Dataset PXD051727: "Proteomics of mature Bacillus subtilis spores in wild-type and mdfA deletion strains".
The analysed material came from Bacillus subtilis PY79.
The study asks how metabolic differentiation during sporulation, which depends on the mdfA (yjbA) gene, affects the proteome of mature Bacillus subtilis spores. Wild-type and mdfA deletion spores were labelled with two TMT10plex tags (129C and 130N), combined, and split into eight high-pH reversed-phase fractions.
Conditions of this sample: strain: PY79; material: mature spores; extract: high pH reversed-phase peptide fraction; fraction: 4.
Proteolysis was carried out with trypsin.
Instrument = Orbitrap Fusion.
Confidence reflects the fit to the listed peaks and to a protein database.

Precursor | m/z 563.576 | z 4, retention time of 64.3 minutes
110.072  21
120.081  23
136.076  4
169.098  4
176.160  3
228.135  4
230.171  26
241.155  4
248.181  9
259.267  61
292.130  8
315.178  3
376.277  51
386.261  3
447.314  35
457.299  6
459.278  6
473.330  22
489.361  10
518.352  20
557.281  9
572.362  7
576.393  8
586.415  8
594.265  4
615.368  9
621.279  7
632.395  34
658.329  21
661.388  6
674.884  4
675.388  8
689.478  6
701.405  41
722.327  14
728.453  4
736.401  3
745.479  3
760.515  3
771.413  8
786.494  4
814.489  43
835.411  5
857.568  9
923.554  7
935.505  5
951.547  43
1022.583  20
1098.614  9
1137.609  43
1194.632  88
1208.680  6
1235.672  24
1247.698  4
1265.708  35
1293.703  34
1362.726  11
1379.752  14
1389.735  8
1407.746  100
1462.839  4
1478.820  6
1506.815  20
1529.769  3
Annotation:
- 376.277: y1 +K(tmt)
- 447.314: y2 +A
- 518.352: y3 +A
- 632.395: y4 +N
- 745.479: y5 +L
- 459.278: b3 +(tmt)-TGA
- 572.362: b4 +I
- 701.405: b5 +E
- 814.489: b6 +I
- 951.547: b7 +H
- 1022.583: b8 +A
- 1137.609: b9 +D
- 1194.632: b10 +G
- 1293.703: b11 +V
- 1407.746: b12 +N
- 1506.815: b13 +V
- 728.453: y5-NH3
- 1389.735: b12-H2O
- 786.494: a6
- 923.554: a7
- 1265.708: a11
- 1379.752: a12
- 1478.820: a13
- 228.135: LN internal
- 110.072: imm(H)
- 230.171: cleaved tag
Putative peptide: (tmt)-TGAIEIHADGVNVLNAAK(tmt)
P(correct): 0.99
Mods: a TMT 6/10/11-plex tag on the N-terminus and a TMT 6/10/11-plex tag on K18
Calculated mass: 2250.2738 Da
Share of listed intensity explained: 67%
Backbone bonds with an ion: 15 of 17
Neutral mass: 2250.275 Da